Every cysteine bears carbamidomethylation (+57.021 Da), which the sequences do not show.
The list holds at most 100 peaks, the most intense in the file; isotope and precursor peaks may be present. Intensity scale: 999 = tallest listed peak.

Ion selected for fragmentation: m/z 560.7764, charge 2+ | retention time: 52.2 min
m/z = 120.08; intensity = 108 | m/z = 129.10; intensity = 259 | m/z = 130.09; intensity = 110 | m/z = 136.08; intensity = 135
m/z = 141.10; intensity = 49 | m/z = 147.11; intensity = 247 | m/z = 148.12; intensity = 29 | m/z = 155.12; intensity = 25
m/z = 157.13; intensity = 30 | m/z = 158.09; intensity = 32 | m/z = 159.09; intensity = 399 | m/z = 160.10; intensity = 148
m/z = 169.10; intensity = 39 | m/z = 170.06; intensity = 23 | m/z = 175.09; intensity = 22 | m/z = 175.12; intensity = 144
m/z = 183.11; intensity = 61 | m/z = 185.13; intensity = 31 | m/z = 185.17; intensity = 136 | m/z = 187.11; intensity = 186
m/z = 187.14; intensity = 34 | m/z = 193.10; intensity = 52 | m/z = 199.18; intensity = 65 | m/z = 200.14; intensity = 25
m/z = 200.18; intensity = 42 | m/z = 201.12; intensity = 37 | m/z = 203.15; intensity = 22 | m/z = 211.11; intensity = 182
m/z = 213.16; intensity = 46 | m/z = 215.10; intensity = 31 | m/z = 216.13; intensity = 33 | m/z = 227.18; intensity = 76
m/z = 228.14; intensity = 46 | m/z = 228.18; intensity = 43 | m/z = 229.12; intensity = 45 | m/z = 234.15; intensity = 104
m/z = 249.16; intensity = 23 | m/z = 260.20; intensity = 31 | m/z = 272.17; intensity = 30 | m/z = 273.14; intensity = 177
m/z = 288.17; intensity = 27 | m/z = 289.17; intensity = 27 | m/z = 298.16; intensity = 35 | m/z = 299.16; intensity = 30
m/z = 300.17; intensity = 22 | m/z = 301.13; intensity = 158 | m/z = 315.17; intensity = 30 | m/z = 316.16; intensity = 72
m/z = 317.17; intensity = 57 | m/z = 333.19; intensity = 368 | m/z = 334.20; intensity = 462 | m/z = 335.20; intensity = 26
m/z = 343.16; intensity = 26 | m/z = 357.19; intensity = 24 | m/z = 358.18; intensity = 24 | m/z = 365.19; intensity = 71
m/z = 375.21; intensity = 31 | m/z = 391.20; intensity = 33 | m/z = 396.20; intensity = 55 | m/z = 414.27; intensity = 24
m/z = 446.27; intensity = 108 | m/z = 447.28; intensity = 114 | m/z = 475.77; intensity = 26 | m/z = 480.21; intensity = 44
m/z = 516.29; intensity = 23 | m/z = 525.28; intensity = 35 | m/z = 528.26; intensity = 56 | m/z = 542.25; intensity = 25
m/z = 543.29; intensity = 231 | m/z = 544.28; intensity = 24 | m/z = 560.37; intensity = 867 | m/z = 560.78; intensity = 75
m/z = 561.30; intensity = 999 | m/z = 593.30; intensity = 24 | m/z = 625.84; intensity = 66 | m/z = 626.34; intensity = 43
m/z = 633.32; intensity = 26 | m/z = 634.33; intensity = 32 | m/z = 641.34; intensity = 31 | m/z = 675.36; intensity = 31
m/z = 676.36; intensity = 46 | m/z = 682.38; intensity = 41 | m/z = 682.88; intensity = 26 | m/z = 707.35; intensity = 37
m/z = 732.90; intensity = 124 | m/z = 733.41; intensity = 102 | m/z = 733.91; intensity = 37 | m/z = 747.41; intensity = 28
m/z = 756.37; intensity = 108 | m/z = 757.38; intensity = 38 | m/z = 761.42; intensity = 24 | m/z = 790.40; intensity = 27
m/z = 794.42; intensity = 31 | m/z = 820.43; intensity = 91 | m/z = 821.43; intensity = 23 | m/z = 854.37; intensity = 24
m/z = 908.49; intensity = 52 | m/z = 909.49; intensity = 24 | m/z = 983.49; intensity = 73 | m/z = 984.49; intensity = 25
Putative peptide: HYLNIDMSK
P(correct): 0.99
Calculated monoisotopic mass: 1119.5383 Da | Error: -0.0 ppm | Explained intensity: 23% | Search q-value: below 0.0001 | Protein match: Uricase (692784, Q3HWK9) | Organism: Bombyx mori | Neutral mass: 1119.538 Da | Residues the ladder does not order: none
Peak annotations: 129.10 is y1-H2O, 130.09 is y1-NH3, 136.08 is immonium Y, 147.11 is y1, 148.12 is y1 isotope, 216.13 is y2-H2O, 234.15 is y2, 273.14 is a2, 301.13 is b2, 343.16 is NID internal, 365.19 is y3, 391.20 is YLN internal, 396.20 is b3-H2O, 480.21 is y4, 528.26 is b4, 560.78 is precursor++, 593.30 is y5, 641.34 is b5, 707.35 is y6, 756.37 is b6, 757.38 is b6 isotope, 820.43 is y7, 821.43 is y7 isotope, 983.49 is y8, 984.49 is y8 isotope

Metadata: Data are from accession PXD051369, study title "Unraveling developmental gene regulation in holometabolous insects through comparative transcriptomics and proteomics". Source organism: Bombyx mori. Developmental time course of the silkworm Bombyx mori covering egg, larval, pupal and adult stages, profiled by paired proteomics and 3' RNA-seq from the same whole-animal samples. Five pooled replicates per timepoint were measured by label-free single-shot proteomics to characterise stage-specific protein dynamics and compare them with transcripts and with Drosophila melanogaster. The sample: material: whole animal; time: pupa, day 3 post-pupation; stage: pupa. The protein sample was treated with trypsin for digestion. Fragmentation was carried out by HCD, with Orbitrap Exploris 480 as the instrument.